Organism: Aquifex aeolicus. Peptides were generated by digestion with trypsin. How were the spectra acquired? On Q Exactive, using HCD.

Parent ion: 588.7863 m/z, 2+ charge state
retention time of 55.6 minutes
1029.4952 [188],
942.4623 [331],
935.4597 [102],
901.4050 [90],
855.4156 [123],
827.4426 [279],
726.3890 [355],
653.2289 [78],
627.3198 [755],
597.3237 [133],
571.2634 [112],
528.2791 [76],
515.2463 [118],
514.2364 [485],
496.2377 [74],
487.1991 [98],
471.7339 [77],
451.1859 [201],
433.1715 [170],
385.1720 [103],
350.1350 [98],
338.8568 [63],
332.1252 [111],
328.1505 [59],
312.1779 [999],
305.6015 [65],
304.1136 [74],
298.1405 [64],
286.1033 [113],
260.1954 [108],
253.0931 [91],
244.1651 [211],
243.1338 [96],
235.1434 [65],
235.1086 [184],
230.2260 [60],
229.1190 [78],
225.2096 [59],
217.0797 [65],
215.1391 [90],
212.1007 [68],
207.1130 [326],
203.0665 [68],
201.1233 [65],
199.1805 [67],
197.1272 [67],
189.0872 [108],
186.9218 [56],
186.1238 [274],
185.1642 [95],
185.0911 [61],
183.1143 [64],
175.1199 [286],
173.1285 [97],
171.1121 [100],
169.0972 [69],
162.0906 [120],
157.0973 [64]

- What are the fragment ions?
  175.1199: y1, 312.1779: y2, 514.2364: y4, 627.3198: y5, 726.3890: y6, 827.4426: y7, 942.4623: y8, 471.7339: y8 2+, 1029.4952: y9, 515.2463: y9 2+, 235.1086: b2, 350.1350: b3, 451.1859: b4, 332.1252: b3-H2O, 433.1715: b4-H2O, 207.1130: a2, 173.1285: TV-CO internal, 183.1143: TV-H2O internal, 189.0872: DT-CO internal, 201.1233: TV internal, 203.0665: SD internal, 217.0797: DT internal, 253.0931: DH internal, 286.1033: SDT-H2O internal, 304.1136: SDT internal

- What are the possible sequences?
  FSDTVLSDHR
Posterior probability: 0.99